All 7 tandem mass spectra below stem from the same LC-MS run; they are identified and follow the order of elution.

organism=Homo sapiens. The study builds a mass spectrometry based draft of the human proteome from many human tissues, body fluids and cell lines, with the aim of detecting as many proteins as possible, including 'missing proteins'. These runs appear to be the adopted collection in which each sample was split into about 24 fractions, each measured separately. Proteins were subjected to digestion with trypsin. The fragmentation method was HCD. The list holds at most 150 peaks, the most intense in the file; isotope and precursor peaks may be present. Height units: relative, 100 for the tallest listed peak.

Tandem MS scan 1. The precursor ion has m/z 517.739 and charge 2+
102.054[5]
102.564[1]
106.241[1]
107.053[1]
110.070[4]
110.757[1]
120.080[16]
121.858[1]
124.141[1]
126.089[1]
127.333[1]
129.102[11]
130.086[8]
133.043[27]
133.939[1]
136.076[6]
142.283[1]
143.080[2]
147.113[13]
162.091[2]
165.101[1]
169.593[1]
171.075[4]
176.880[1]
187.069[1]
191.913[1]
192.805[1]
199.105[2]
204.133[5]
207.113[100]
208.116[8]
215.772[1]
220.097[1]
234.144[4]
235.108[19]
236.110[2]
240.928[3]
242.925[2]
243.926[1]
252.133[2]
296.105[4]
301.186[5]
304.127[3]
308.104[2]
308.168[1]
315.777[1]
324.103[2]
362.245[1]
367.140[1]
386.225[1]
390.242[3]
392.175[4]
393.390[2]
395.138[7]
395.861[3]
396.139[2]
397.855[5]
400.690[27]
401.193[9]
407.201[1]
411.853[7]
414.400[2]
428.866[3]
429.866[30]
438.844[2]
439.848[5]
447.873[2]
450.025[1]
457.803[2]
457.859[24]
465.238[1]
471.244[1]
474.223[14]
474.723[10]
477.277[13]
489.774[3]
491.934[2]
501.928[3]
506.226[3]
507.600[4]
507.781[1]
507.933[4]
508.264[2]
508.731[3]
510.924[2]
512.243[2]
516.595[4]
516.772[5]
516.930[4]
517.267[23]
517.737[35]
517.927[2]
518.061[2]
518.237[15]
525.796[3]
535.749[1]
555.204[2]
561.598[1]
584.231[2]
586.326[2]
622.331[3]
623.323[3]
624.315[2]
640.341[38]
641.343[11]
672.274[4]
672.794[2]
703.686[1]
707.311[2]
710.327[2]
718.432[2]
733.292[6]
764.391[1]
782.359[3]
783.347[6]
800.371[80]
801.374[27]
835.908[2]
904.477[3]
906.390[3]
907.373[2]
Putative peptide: SFC[Carbamidomethyl]YSRSK - very high
Protein's organism: Homo sapiens
Observed mass: 1033.463 Da
Peak assignments: y1+ +K = 147.113, y2+ +S = 234.144, y3+ +R = 390.242, y4+ +S = 477.277, y5+ +Y = 640.341, y6+ +C[Carbamidomethyl] = 800.371, y6++ = 400.690, y7++ +F = 474.223, b2+ +SF = 235.108, b3+ +C[Carbamidomethyl] = 395.138, y1-H2O+ = 129.102, y1-NH3+ = 130.086, y5-H2O+ = 622.331, y6-H2O+ = 782.359, y6-NH3+ = 783.347, y6-NH3++ = 392.175, a2+ = 207.113, a3+ = 367.140, precursor-H2O++ = 508.731, precursor++ = 517.737, internal C[Carbamidomethyl]Y-CO = 296.105, internal FC[Carbamidomethyl] = 308.104, internal C[Carbamidomethyl]Y = 324.103, internal YSR = 407.201, immonium F = 120.080, immonium C(cam) = 133.043, immonium Y = 136.076, a2+ iso1 = 208.116, b2+ iso1 = 236.110, b3+ iso1 = 396.139, y6++ iso1 = 401.193, y7++ iso1 = 474.723, precursor++ iso1 = 518.237, y5+ iso1 = 641.343, y6+ iso1 = 801.374

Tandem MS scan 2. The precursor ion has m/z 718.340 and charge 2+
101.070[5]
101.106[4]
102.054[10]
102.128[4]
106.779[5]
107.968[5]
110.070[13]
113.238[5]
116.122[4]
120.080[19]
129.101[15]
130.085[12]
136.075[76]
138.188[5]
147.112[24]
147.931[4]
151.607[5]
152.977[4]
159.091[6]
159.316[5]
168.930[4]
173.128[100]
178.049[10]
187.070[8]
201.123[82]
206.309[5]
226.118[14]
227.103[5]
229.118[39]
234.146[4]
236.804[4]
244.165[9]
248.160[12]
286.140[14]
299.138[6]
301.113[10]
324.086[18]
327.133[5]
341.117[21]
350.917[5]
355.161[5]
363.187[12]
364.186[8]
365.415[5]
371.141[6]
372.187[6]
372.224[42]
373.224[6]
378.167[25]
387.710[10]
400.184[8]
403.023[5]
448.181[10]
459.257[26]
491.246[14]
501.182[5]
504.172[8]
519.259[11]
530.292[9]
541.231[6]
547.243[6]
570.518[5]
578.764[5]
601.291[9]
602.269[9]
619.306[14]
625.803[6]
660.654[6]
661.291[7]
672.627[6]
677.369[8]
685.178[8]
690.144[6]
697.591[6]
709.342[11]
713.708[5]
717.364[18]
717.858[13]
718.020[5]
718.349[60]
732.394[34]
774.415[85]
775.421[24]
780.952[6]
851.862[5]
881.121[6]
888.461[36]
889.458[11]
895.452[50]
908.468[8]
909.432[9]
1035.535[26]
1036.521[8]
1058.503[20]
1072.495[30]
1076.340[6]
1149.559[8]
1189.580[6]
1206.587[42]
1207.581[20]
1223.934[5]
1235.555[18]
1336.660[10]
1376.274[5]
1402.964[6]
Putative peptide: VEGNFNPFASPQK picked at isotope +1 - high
Protein's organism: Homo sapiens
Observed mass: 1434.665 Da (M+1 peak)
Peak assignments: y1+ +K = 147.112, y3+ +PQ = 372.224, y4+ +S = 459.257, y5+ +A = 530.292, y6+ +F = 677.369, y7+ +P = 774.415, y7++ = 387.710, y8+ +N = 888.461, y9+ +F = 1035.535, y10+ +N = 1149.559, y11+ +G = 1206.587, b2+ +VE = 229.118, b3+ +G = 286.140, b4+ +N = 400.184, b5+ +F = 547.243, b6+ +N = 661.291, y1-H2O+ = 129.101, y1-NH3+ = 130.085, y11-NH3+ = 1189.580, a2+ = 201.123, a4+ = 372.187, a5+ = 519.259, precursor-NH3++ = 709.342, precursor++ = 717.858, internal EGN = 301.113, internal EGNF = 448.181, immonium Q = 101.070, immonium K = 101.106, immonium E = 102.054, immonium F = 120.080, y3+ iso1 = 373.224, y7+ iso1 = 775.421, y8+ iso1 = 889.458, y11+ iso1 = 1207.581

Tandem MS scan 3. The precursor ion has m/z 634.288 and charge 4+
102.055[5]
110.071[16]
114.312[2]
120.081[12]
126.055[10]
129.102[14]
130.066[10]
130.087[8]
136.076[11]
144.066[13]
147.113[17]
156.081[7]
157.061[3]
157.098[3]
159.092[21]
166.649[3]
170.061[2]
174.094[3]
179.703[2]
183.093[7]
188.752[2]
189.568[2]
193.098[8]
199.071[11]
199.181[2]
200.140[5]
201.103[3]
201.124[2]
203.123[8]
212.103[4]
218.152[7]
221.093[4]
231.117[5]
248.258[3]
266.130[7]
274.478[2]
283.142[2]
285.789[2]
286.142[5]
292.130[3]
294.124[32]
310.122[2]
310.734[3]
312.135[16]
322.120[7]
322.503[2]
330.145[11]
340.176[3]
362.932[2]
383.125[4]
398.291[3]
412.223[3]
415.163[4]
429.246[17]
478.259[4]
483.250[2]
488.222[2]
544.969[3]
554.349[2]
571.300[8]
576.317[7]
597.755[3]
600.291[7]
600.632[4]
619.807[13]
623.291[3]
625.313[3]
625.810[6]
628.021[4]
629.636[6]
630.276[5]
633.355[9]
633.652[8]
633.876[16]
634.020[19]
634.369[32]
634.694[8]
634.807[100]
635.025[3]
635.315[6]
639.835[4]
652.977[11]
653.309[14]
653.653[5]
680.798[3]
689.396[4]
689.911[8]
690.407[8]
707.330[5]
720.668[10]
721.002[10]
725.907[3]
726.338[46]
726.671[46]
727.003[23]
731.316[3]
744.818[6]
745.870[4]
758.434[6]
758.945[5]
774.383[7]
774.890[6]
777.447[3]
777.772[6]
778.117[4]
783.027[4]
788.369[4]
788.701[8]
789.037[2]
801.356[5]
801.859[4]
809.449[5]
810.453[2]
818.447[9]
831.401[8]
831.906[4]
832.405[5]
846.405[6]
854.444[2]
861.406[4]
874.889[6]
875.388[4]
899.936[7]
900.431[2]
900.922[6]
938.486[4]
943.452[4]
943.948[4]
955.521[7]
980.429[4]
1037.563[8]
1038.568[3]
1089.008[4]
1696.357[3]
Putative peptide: [Acetyl]-EWGYASHNGPDHWHELFPNAK - very high
Protein's organism: Homo sapiens
Observed mass: 2533.123 Da
Peak assignments: y1+ +K = 147.113, y2+ +A = 218.152, y4+ +PN = 429.246, y5+ +F = 576.317, y6+ +L = 689.396, y7+ +E = 818.447, y8+ +H = 955.521, y8++ = 478.259, y9++ +W = 571.300, y10++ +H = 639.835, y12++ +PD = 745.870, y13++ +G = 774.383, y14++ +N = 831.401, y15++ +H = 899.936, y15+++ = 600.291, y16++ +S = 943.452, y17+++ +A = 652.977, y18+++ +Y = 707.330, y19++ +G = 1089.008, y19+++ = 726.338, y20+++ +W = 788.369, b3+ +[Acetyl]-EWG = 415.163, y1-H2O+ = 129.102, y1-NH3+ = 130.087, y2-H2O+ = 200.140, y2-NH3+ = 201.124, y4-NH3+ = 412.223, y8-NH3+ = 938.486, a1+ = 144.066, a2+ = 330.145, internal GY-CO = 193.098, internal PN = 212.103, internal GY = 221.093, internal PNA = 283.142, internal GYA = 292.130, immonium E = 102.055, immonium H = 110.071, immonium F = 120.081, immonium Y = 136.076, immonium W = 159.092, y17+++ iso1 = 653.309, y19+++ iso1 = 726.671, y19+++ iso2 = 727.003, y13++ iso1 = 774.890, y20+++ iso1 = 788.701, y20+++ iso2 = 789.037, y14++ iso1 = 831.906, y14++ iso2 = 832.405, y15++ iso1 = 900.431, y16++ iso1 = 943.948

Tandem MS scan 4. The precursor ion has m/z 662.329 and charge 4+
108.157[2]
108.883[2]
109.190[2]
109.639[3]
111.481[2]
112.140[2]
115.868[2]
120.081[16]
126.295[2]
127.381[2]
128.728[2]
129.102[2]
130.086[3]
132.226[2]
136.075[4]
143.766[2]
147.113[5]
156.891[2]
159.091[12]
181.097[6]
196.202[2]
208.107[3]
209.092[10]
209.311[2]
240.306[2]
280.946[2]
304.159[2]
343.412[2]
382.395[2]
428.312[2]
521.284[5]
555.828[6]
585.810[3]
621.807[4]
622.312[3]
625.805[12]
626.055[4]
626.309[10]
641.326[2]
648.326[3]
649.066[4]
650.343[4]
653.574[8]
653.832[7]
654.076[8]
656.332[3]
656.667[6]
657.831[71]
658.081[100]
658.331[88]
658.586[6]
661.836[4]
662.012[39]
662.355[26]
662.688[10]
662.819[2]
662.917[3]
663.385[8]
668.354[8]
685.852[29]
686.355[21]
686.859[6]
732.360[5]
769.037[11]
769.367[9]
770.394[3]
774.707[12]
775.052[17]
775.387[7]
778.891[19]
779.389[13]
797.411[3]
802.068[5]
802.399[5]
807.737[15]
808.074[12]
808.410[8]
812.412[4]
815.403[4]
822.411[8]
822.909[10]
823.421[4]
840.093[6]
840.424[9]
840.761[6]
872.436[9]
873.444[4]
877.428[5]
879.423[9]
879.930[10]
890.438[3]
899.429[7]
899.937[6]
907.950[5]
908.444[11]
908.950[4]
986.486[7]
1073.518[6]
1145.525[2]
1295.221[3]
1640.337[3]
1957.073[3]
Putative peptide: QPVGRFFGNSWAETYRNRFWK - very high
Protein's organism: Homo sapiens
Observed mass: 2645.287 Da
Peak assignments: y1+ +K = 147.113, y8++ = 585.810, y9++ +E = 650.343, y10++ +A = 685.852, y11++ +W = 778.891, y12++ +S = 822.411, y13++ +N = 879.423, y14++ +G = 907.950, y18+++ = 774.707, y19+++ +V = 807.737, y20+++ +P = 840.093, y1-H2O+ = 129.102, y1-NH3+ = 130.086, y9-H2O++ = 641.326, y14-NH3++ = 899.429, b2-H2O+ = 208.107, b2-NH3+ = 209.092, b5-NH3+ = 521.284, b6-NH3+ = 668.354, b7-NH3+ = 815.403, b8-NH3+ = 872.436, b9-NH3+ = 986.486, b10-NH3+ = 1073.518, precursor-H2O++++ = 657.831, precursor-NH3++++ = 658.081, immonium F = 120.081, immonium Y = 136.075, immonium W = 159.091, precursor-NH3++++ iso1 = 658.331, precursor-NH3++++ iso2 = 658.586, y10++ iso1 = 686.355, y10++ iso2 = 686.859, y11++ iso1 = 779.389, y19+++ iso1 = 808.074, y19+++ iso2 = 808.410, y12++ iso1 = 822.909, y20+++ iso1 = 840.424, y20+++ iso2 = 840.761, b8-NH3+ iso1 = 873.444, y13++ iso1 = 879.930, y14-NH3++ iso1 = 899.937

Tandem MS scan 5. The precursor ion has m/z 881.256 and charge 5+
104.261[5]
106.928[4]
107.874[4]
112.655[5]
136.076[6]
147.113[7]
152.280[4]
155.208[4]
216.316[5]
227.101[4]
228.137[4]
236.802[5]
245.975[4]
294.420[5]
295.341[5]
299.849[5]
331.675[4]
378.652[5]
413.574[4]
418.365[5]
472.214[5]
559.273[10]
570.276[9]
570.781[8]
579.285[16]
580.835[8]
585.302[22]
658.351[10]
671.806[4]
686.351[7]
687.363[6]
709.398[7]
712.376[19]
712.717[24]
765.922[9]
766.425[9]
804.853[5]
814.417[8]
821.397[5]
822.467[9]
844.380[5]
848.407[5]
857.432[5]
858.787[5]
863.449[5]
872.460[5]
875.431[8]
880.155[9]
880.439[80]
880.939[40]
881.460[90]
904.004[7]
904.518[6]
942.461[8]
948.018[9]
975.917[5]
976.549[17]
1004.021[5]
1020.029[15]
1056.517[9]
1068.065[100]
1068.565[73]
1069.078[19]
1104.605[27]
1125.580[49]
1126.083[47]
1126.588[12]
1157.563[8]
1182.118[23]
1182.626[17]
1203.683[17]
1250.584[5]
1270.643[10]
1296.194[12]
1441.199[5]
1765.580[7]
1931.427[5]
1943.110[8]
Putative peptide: REDAITQQNTIQNEAVNLLDPGSSYLLQEPPRTVSGRYK picked at isotope +1 - high
Protein's organism: Homo sapiens
Observed mass: 4401.244 Da (M+1 peak)
Peak assignments: y1+ +K = 147.113, y6+ = 709.398, y10++ = 580.835, y13++ +LQE = 765.922, y14++ +L = 822.467, y15++ +Y = 904.004, y19++ = 1068.065, y19+++ = 712.376, y20++ +D = 1125.580, y21++ +L = 1182.118, b4+ = 472.214, b5+ +I = 585.302, b6+ +T = 686.351, b7+ +Q = 814.417, b8+ +Q = 942.461, b9+ +N = 1056.517, b10+ +T = 1157.563, b10++ = 579.285, b11+ +I = 1270.643, b14++ +QNE = 821.397, b18++ = 1020.029, b10-H2O++ = 570.276, b15-NH3++ = 848.407, a6+ = 658.351, internal NL = 228.137, immonium Y = 136.076, b10-H2O++ iso1 = 570.781, y19+++ iso1 = 712.717, y13++ iso1 = 766.425, y19++ iso1 = 1068.565, y20++ iso1 = 1126.083, y20++ iso2 = 1126.588, y21++ iso1 = 1182.626
Likely co-fragmented peptide: STGEALVQGLM[Oxidation]GAAVTLK, charge 2, m/z 881.48; its peaks: b6+ = 559.273, y10+ = 976.549, y11+ = 1104.605, y12+ = 1203.683

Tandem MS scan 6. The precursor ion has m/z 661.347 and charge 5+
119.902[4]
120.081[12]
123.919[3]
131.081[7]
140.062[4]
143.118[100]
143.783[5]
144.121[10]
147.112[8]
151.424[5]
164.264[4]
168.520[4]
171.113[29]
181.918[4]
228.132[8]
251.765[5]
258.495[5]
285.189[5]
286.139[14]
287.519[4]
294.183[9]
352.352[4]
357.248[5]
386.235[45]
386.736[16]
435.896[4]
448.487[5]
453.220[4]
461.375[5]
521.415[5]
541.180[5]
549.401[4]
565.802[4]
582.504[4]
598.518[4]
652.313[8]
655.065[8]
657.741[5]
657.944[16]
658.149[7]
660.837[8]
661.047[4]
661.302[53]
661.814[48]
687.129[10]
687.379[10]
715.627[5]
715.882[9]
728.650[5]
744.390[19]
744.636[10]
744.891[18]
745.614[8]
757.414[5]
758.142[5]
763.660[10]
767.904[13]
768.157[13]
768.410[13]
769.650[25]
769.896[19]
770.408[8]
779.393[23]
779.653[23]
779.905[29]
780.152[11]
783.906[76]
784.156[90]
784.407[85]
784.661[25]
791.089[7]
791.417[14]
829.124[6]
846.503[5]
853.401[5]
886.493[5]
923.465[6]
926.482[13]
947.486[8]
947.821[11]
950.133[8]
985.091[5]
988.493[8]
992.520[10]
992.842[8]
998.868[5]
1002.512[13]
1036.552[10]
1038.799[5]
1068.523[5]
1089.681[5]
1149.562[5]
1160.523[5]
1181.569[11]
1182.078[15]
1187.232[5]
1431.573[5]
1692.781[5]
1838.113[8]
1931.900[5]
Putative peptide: GLGTDDNTLIRVM[Oxidation]VSRAEIDMLDIRAHFK - high
Protein's organism: Homo sapiens
Observed mass: 3301.699 Da
Peak assignments: y1+ +K = 147.112, y2+ +F = 294.183, y6++ = 386.235, y7+ +D = 886.493, y9++ +ML = 565.802, y12++ +EID = 744.390, y13++ +A = 779.905, b2+ +GL = 171.113, b3+ +G = 228.132, a2+ = 143.118, precursor-H2O^5 = 657.741, precursor-NH3^5 = 657.944, immonium F = 120.081, a2+ iso1 = 144.121, y6++ iso1 = 386.736, precursor-NH3^5 iso1 = 658.149, y12++ iso1 = 744.891

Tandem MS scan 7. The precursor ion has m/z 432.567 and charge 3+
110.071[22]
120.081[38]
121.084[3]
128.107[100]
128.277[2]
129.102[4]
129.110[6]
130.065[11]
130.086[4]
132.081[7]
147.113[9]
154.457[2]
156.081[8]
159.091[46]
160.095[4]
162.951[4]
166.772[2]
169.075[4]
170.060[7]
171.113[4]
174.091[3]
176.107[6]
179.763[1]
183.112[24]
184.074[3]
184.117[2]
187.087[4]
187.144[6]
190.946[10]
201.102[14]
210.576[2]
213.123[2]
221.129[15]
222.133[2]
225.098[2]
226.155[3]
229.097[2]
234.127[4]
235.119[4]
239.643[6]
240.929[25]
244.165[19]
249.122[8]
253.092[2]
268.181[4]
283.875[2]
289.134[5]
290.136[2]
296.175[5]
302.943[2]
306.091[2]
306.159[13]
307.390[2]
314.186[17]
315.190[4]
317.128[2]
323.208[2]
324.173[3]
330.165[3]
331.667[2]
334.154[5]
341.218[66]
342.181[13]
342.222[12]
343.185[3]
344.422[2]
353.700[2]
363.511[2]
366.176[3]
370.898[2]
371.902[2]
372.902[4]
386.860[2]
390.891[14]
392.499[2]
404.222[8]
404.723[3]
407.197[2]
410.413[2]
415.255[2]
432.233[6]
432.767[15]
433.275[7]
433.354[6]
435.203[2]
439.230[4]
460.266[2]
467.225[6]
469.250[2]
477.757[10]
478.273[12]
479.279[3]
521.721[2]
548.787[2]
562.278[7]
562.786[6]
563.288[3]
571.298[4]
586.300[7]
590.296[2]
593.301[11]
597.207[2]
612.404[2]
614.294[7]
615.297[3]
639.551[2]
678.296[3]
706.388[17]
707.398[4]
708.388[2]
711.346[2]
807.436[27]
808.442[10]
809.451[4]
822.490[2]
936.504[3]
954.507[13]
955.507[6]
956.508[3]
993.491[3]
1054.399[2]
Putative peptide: [Acetyl]-LWFTLDHPPK - high
Protein's organism: Homo sapiens
Observed mass: 1294.679 Da
Peak assignments: y1+ +K = 147.113, y2+ +P = 244.165, y3+ +P = 341.218, y3++ = 171.113, y4+ +H = 478.273, y4++ = 239.643, y5+ +D = 593.301, y6+ +L = 706.388, y6++ = 353.700, y7+ +T = 807.436, y7++ = 404.222, y8+ +F = 954.507, y8++ = 477.757, b2+ +[Acetyl]-LW = 342.181, b4+ +FT = 590.296, y1-H2O+ = 129.102, y1-NH3+ = 130.086, y2-H2O+ = 226.155, y3-H2O+ = 323.208, y4-H2O+ = 460.266, y8-H2O+ = 936.504, y9-NH3++ = 562.278, b2-H2O+ = 324.173, a1+ = 128.107, a2+ = 314.186, internal FT-CO = 221.129, internal DH-CO = 225.098, internal HP = 235.119, internal FT = 249.122, internal DH = 253.092, internal WF-CO = 306.159, internal TLD = 330.165, internal WF = 334.154, internal LDH = 366.176, internal WFT = 435.203, internal TLDH = 467.225, immonium H = 110.071, immonium F = 120.081, immonium W = 159.091, immonium F iso1 = 121.084, a1+ iso1 = 129.110, immonium W iso1 = 160.095, internal FT-CO iso1 = 222.133, a2+ iso1 = 315.190, y3+ iso1 = 342.222, b2+ iso1 = 343.185, y7++ iso1 = 404.723, y4+ iso1 = 479.279, y6+ iso1 = 707.398, y7+ iso1 = 808.442, y7+ iso2 = 809.451, y8+ iso1 = 955.507, y8+ iso2 = 956.508